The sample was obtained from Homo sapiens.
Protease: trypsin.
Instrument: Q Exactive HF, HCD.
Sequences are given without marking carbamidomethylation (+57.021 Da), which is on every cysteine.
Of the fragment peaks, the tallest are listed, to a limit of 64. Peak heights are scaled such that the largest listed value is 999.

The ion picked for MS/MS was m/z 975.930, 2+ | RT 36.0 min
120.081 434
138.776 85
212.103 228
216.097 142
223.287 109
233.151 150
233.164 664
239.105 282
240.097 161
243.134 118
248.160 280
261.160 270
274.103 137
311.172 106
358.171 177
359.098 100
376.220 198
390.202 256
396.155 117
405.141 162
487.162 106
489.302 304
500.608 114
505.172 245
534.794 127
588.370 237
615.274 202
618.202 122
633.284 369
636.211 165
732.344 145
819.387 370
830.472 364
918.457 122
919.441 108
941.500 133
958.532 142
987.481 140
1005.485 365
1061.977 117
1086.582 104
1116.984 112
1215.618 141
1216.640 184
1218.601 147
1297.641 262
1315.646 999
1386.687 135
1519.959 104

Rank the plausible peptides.
MSGECAPNVSVSVSTSHTT - very high, 99%

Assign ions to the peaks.
  358.171 y3+
  633.284 y6+
  732.344 y7+
  819.387 y8+
  918.457 y9+
  1005.485 y10+
  1218.601 y12+
  1315.646 y13+
  1386.687 y14+
  405.141 b4+
  636.211 b6+
  615.274 y6-H2O+
  987.481 y10-H2O+
  1297.641 y13-H2O+
  618.202 b6-H2O+
  274.103 int SGE
  311.172 int PNV

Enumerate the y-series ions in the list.
y3, y6, y7, y8, y9, y10, y12, y13 and y14.